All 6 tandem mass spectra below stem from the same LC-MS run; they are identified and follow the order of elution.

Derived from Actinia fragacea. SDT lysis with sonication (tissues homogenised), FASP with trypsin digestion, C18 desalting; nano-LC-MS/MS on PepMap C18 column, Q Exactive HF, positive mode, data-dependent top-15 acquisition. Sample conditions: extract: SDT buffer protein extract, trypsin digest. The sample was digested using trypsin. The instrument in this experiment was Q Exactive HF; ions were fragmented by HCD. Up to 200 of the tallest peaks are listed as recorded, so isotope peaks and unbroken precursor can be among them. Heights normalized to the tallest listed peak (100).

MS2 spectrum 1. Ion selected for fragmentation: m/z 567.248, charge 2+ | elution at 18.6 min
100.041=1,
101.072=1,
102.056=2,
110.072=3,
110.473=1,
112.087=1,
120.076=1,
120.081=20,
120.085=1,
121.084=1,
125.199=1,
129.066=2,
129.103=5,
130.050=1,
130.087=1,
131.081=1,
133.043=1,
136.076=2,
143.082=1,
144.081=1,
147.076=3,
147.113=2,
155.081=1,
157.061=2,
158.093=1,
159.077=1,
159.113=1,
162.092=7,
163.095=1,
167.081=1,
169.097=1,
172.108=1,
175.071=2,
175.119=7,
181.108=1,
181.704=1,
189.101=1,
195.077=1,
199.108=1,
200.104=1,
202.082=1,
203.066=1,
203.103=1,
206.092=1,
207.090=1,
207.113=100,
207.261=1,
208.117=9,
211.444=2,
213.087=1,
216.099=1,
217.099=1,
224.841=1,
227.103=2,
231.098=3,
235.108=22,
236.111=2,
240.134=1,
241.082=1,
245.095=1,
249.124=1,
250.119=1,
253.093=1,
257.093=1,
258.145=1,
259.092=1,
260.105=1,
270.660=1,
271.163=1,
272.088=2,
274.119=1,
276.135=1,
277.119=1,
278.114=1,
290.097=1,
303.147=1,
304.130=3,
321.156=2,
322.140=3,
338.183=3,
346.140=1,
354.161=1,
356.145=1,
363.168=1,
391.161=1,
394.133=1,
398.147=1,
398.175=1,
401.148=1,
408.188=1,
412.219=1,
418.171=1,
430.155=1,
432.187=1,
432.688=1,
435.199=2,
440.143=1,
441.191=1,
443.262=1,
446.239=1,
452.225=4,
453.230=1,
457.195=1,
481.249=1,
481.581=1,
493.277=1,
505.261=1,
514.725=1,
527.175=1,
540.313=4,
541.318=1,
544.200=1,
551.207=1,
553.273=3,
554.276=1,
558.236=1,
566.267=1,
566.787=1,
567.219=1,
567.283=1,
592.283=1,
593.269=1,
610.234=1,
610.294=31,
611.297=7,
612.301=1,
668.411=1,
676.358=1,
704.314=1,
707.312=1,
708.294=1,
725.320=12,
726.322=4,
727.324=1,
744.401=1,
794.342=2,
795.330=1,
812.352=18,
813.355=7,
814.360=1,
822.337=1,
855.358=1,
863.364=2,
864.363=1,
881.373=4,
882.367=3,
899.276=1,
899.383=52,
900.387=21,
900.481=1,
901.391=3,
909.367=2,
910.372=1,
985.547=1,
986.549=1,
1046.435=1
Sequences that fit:
1. SFSSDGTNYR: secure, 99%
Molecular formula: C47H68N14O19 | Cleavage: one end was not made by the enzyme
Marked peaks: y1 +R 175.119, y2 +Y 338.183, y3 +N 452.225, y4 +T 553.273, y5 +G 610.294, y6 +D 725.320, y6++ 363.168, y7 +S 812.352, y8 +S 899.383, b2 +SF 235.108, b3 +S 322.140, y1-NH3 158.093, y2-NH3 321.156, y3-NH3 435.199, y5-H2O 592.283, y5-NH3 593.269, y6-H2O 707.312, y6-NH3 708.294, y6-H2O++ 354.161, y7-H2O 794.342, y7-NH3 795.330, y8-H2O 881.373, y8-H2O++ 441.191, y9-H2O++ 514.725, b2-H2O 217.099, b3-H2O 304.130, b4-H2O 391.161, a2 207.113, p-H2O++ 558.236, internal GT-CO 131.081, internal SS-CO 147.076, internal SS-H2O 157.061, internal GT 159.077, internal SS 175.071, internal SD 203.066, internal TN 216.099, internal NY-CO 250.119, internal SSD-H2O 272.088, internal NY 278.114, internal SSD 290.097, imm. R-NH3 112.087, imm. F 120.081, imm. Y 136.076, imm. F 13C 121.084, a2 13C 208.117, b2 13C 236.111, y3 13C 453.230, y4 13C 554.276, y5 13C 611.297, y5 13C2 612.301, y6 13C 726.322, y6 13C2 727.324, y7 13C 813.355, y7 13C2 814.360, y8 13C 900.387, y8 13C2 901.391

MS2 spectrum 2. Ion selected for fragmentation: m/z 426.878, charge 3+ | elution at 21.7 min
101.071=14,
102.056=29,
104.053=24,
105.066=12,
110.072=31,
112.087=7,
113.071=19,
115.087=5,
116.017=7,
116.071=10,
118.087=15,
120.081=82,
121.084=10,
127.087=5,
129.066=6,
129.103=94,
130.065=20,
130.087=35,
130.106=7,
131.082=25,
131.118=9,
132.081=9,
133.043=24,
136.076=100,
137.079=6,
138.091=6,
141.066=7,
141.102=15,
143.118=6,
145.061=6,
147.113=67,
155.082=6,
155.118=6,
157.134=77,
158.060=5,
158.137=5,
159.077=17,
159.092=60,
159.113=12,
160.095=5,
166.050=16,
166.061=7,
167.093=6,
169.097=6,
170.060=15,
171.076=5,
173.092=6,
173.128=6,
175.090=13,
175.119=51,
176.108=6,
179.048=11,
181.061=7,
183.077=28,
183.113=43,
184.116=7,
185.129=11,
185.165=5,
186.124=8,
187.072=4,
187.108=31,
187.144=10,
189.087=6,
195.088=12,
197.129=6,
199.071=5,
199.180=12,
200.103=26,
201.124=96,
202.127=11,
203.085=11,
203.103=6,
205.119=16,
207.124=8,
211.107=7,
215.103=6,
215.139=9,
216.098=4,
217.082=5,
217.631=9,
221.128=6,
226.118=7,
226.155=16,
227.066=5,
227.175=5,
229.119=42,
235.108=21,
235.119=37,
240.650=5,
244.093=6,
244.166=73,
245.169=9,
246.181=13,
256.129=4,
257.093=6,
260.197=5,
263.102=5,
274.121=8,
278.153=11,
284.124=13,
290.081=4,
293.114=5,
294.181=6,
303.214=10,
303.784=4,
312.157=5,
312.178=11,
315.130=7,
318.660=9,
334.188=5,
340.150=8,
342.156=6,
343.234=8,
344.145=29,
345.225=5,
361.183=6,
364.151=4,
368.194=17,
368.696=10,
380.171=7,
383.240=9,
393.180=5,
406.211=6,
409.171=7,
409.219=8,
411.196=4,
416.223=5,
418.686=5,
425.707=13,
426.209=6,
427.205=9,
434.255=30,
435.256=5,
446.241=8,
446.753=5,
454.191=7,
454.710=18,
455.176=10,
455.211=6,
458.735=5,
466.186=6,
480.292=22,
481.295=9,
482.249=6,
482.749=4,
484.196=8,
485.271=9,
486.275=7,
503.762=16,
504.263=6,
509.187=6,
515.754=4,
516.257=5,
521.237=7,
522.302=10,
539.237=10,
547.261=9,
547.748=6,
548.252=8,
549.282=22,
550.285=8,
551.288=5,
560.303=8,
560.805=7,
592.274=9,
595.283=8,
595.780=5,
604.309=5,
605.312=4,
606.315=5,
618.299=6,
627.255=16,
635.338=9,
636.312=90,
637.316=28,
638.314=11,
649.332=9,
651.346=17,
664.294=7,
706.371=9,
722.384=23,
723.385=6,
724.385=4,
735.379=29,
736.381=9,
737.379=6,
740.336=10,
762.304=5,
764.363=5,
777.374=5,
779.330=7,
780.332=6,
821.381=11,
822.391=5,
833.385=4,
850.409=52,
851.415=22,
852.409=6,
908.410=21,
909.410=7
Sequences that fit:
1. AQDLDVSDMKR isolated at M+1: secure, 99%
Molecular formula: C51H88N16O20S
Marked peaks: y1 +R 175.119, y2 +K 303.214, y3 +M 434.255, y3++ 217.631, y4 +D 549.282, y5 +S 636.312, y5++ 318.660, y6 +V 735.379, y6++ 368.194, y7 +D 850.409, y8++ +L 482.249, b2 +AQ 200.103, b3 +D 315.130, y5-H2O 618.299, y7-NH3 833.385, y10-NH3++ 595.283, b2-NH3 183.077, imm. Q 101.071, imm. M 104.053, imm. R-NH3 112.087, y6++ 13C 368.696, y3 13C 435.256, y8++ 13C 482.749, y4 13C 550.285, y4 13C2 551.288, y10-NH3++ 13C 595.780, y5 13C 637.316, y5 13C2 638.314, y6 13C 736.381, y6 13C2 737.379, y7 13C 851.415

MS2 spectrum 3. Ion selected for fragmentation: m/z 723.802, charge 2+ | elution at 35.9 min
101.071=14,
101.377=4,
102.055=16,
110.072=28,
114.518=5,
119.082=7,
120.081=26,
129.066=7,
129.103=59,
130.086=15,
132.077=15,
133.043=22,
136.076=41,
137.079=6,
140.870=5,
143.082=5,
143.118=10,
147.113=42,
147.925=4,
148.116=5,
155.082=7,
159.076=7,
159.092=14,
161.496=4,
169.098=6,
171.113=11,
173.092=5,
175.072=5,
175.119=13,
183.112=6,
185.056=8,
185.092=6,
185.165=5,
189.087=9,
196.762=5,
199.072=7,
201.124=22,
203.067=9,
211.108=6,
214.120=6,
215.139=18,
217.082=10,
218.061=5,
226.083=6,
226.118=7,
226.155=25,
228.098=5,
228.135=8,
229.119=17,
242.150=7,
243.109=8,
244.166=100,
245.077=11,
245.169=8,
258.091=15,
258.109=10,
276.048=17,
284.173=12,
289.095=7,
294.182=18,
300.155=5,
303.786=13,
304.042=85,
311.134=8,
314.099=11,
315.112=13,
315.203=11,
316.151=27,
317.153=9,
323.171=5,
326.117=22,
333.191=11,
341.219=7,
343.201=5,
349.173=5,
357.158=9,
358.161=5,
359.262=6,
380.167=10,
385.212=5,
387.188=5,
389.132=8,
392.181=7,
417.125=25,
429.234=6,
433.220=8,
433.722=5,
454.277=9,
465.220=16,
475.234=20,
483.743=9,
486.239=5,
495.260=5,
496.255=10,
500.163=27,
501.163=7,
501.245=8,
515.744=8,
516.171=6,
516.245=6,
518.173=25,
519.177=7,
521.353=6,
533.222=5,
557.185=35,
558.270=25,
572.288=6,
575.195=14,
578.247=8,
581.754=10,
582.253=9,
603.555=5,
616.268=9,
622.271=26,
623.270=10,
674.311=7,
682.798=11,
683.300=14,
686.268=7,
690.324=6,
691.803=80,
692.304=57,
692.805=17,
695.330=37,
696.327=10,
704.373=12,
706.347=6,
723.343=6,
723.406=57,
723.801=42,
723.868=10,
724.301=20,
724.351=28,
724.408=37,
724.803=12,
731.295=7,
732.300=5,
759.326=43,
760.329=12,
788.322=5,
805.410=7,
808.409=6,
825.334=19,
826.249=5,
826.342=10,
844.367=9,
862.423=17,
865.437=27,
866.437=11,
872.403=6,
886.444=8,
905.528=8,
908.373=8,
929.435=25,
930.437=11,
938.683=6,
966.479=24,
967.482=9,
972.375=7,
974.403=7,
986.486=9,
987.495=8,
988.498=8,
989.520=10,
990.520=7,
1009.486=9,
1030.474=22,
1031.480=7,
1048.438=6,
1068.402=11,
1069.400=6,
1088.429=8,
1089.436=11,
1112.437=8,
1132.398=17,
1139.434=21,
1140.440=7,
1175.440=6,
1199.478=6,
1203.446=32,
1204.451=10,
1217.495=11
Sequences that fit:
1. C(+39.99)C(+57.02)LTGLHM(+15.99)C(+57.02)APK: probable, 90%
Marked peaks: y1 +K 147.113, y2 +P 244.166, y3 +A 315.203, y4 +C(+57.02) 475.234, y5 +M(+15.99) 622.271, y6 +H 759.326, y6++ 380.167, y8 +GL 929.435, y8++ 465.220, y9 +T 1030.474, y9++ 515.744, y10++ +L 572.288, b2 +C(+39.99)C(+57.02) 304.042, b3 +L 417.125, b4 +T 518.173, b5 +G 575.195, b7 +LH 825.334, b8 +M(+15.99) 972.375, b9 +C(+57.02) 1132.398, b10 +A 1203.446, y1-H2O 129.103, y1-NH3 130.086, y2-H2O 226.155, y5-CH4SO 558.270, y6-CH4SO 695.330, y7-CH4SO 808.409, y8-CH4SO 865.437, y8-CH4SO++ 433.220, y9-CH4SO 966.479, y9-CH4SO++ 483.743, b4-H2O 500.163, b5-H2O 557.185, b8-CH4SO 908.373, b9-CH4SO 1068.402, a2 276.048, a3 389.132, a10 1175.440, p-CH4SO++ 691.803, p++ 723.801, internal HM(+15.99)C(+57.02)A 516.171, imm. H 110.072, imm. C(cam) 133.043, y1 13C 148.116, y2 13C 245.169, y8-CH4SO++ 13C 433.722, b4-H2O 13C 501.163, y9++ 13C 516.245, b4 13C 519.177, y5 13C 623.270, p-CH4SO++ 13C 692.304, p-CH4SO++ 13C2 692.805, y6-CH4SO 13C 696.327, p++ 13C 724.301, p++ 13C2 724.803, y6 13C 760.329, b7 13C 826.342, y8-CH4SO 13C 866.437, y8 13C 930.437, y9-CH4SO 13C 967.482, y9 13C 1031.480, b9-CH4SO 13C 1069.400, b10 13C 1204.451

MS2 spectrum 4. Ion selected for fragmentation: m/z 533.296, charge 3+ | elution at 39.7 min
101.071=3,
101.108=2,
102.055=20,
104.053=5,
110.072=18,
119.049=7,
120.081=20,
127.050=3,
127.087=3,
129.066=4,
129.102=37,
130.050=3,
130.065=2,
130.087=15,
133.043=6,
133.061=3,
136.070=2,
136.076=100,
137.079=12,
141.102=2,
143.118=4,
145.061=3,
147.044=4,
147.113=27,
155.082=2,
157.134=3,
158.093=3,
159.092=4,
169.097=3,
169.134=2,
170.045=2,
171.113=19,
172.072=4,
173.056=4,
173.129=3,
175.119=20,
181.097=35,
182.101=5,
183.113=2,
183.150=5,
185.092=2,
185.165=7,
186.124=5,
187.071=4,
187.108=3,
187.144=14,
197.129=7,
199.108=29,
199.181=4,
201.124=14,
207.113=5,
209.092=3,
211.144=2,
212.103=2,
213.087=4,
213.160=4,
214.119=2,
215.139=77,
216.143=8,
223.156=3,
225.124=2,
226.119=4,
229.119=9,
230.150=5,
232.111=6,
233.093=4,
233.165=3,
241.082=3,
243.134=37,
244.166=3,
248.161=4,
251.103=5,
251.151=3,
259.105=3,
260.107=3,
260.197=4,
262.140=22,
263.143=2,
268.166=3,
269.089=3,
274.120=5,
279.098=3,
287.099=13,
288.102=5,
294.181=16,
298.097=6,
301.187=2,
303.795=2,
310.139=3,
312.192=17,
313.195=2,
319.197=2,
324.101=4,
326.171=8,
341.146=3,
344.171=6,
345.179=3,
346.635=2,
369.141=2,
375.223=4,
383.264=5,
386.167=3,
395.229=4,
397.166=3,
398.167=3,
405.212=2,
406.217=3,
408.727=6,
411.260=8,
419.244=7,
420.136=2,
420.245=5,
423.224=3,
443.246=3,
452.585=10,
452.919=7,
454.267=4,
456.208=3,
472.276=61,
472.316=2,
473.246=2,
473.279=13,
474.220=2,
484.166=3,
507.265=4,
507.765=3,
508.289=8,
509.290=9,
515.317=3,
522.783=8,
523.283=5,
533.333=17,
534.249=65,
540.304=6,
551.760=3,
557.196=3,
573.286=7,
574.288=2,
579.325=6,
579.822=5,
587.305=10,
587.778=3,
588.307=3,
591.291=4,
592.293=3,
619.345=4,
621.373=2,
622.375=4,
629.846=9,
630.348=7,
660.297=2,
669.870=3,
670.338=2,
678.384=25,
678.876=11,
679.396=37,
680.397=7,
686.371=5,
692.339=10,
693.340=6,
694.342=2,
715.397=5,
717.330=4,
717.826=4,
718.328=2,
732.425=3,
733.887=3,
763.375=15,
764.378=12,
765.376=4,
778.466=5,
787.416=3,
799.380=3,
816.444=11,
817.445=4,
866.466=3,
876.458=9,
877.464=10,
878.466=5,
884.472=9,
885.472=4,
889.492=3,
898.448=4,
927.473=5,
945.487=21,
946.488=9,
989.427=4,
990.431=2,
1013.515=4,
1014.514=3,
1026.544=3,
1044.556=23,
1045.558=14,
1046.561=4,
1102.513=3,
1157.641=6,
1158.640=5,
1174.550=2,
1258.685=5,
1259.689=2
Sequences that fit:
1. IEPTIVETKDPLDK: secure, 99%
Molecular formula: C71H120N16O25 | Cleavage: one end was not made by the enzyme
Marked peaks: y1 +K 147.113, y2 +D 262.140, y3 +L 375.223, y4 +P 472.276, y5 +D 587.305, y6 +K 715.397, y7 +T 816.444, y7++ 408.727, y8 +E 945.487, y8++ 473.246, y9 +V 1044.556, y9++ 522.783, y10 +I 1157.641, y10++ 579.325, y11 +T 1258.685, y11++ 629.846, y12+++ +P 452.585, b2 +IE 243.134, y1-H2O 129.102, y1-NH3 130.087, y4-H2O 454.267, y8-H2O 927.473, y9-H2O 1026.544, y13-H2O++ 733.887, b2-H2O 225.124, b4-H2O 423.224, a2 215.139, a3 312.192, internal DPL 326.171, internal TKD 345.179, internal PTIV 411.260, internal ETKD 474.220, internal PTIVE 540.304, imm. K 101.108, imm. E 102.055, a2 13C 216.143, y2 13C 263.143, a3 13C 313.195, y12+++ 13C 452.919, y4 13C 473.279, y9++ 13C 523.283, y10++ 13C 579.822, y5 13C 588.307, y11++ 13C 630.348, y7 13C 817.445, y8 13C 946.488, y9 13C 1045.558, y9 13C2 1046.561, y10 13C 1158.640, y11 13C 1259.689

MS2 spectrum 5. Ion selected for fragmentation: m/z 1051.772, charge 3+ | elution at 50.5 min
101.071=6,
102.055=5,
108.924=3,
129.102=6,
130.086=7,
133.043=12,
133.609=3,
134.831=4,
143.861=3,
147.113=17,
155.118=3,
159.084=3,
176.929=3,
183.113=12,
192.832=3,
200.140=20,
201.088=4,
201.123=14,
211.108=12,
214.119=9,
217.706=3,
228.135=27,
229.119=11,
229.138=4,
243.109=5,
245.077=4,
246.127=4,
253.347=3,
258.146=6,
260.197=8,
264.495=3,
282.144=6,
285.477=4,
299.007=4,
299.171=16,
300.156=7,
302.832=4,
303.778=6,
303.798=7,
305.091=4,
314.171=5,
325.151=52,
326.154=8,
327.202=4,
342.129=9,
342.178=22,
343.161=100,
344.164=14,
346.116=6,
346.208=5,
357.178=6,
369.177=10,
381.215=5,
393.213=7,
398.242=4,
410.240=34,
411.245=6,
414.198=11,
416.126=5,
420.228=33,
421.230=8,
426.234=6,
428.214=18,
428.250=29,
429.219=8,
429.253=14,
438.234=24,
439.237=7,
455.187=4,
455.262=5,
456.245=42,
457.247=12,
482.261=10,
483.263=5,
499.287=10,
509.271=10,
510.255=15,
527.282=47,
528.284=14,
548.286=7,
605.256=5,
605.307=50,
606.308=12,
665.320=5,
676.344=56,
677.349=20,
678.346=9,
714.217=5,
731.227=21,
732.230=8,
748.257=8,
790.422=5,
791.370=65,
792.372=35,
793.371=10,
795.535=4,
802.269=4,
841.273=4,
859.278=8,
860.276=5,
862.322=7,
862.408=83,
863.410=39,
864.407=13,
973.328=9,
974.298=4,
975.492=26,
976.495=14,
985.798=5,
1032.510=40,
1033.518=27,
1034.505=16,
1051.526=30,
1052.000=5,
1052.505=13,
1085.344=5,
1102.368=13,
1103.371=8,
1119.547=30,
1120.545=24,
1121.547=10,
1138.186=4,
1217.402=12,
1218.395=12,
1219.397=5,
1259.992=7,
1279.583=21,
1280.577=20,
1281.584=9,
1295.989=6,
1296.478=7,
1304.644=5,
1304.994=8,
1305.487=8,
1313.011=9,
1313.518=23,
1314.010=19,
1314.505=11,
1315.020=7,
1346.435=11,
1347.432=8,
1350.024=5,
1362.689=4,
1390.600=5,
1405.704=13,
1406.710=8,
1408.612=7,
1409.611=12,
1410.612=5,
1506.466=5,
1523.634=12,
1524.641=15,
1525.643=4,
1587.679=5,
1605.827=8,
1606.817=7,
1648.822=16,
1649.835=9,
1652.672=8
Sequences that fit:
1. EVNIAPEDC(+57.02)NDQNEDEC(+57.02)SGLADAGQC(+57.02)LK isolated at M+2: probable, 95%
Molecular formula: C123H195N37O54S3
Marked peaks: y1 +K 147.113, y2 +L 260.197, y3 +C(+57.02) 420.228, y4 +Q 548.286, y5 +G 605.307, y6 +A 676.344, y7 +D 791.370, y8 +A 862.408, y9 +L 975.492, y10 +G 1032.510, y11 +S 1119.547, y12 +C(+57.02) 1279.583, y13 +E 1408.612, y14 +D 1523.634, y23++ 1313.011, b2 +EV 229.119, b3 +N 343.161, b4 +I 456.245, b5 +A 527.282, y1-H2O 129.102, y1-NH3 130.086, y13-H2O 1390.600, b2-H2O 211.108, b3-H2O 325.151, b4-H2O 438.234, b5-H2O 509.271, b5-NH3 510.255, a1 102.055, a2 201.123, a4 428.250, a5 499.287, internal NI-CO 200.140, internal VN 214.119, internal NI 228.135, internal QN 243.109, internal ED 245.077, internal SGL 258.146, internal NIA 299.171, internal LAD 300.156, internal C(+57.02)SG 305.091, internal VNI 327.202, internal PED 342.129, internal GQC(+57.02) 346.116, internal GLAD 357.178, internal VNIA 398.242, internal PEDC(+57.02)ND 731.227, imm. Q 101.071, imm. C(cam) 133.043, internal NI 13C 229.138, b3-H2O 13C 326.154, b3 13C 344.164, y3 13C 421.230, a4 13C 429.253, b4-H2O 13C 439.237, b4 13C 457.247, b5 13C 528.284, y5 13C 606.308, y6 13C 677.349, y6 13C2 678.346, internal PEDC(+57.02)ND 13C 732.230, y7 13C 792.372, y7 13C2 793.371, y8 13C 863.410, y8 13C2 864.407, y9 13C 976.495, y10 13C 1033.518, y11 13C 1120.545, y11 13C2 1121.547, y12 13C 1280.577, y12 13C2 1281.584, y23++ 13C 1313.518, y23++ 13C2 1314.010, y23++ 13C3 1314.505, y13 13C 1409.611, y13 13C2 1410.612, y14 13C 1524.641, y14 13C2 1525.643

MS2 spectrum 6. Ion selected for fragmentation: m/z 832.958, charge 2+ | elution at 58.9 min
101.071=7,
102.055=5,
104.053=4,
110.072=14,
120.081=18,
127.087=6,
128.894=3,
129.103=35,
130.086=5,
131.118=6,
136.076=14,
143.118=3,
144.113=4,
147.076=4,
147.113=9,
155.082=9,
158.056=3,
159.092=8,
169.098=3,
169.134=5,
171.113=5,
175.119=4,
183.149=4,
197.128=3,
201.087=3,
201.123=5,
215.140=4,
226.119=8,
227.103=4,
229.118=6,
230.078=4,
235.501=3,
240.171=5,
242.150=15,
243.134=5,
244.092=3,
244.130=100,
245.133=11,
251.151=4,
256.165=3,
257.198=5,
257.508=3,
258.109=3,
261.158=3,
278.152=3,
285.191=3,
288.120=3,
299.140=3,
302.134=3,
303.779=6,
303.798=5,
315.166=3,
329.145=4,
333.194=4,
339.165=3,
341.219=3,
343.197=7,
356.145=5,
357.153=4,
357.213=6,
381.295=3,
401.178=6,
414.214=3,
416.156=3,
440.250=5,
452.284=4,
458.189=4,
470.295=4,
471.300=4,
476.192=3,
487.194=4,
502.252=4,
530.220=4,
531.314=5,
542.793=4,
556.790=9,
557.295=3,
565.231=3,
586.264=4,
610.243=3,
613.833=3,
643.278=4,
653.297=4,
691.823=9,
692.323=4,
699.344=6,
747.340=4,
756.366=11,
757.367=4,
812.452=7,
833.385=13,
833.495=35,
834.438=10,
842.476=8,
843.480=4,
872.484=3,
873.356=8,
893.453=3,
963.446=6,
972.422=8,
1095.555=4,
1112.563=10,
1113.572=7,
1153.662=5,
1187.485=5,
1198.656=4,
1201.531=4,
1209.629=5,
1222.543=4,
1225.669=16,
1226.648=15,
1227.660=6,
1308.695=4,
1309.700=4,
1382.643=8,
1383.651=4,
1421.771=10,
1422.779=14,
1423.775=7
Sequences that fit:
1. LDKLNIDYHIPVPGA: secure, 99%
Molecular formula: C77H121N19O22 | Cleavage: one end was not made by the enzyme
Marked peaks: y2 +GA 147.076, y3 +P 244.130, y4 +V 343.197, y5 +P 440.250, y12 1308.695, b2 +LD 229.118, b3 +K 357.213, b4 +L 470.295, b7 +NID 812.452, b9 +YH 1112.563, b9++ 556.790, b10 +I 1225.669, b12 +PV 1421.771, y3-H2O 226.119, b4-H2O 452.284, b9-NH3 1095.555, a2 201.123, internal LNI 341.219, internal YHI 414.214, internal DYH 416.156, imm. H 110.072, imm. Y 136.076, y3 13C 245.133, b9++ 13C 557.295, b9 13C 1113.572, y12 13C 1309.700, b12 13C 1422.779, b12 13C2 1423.775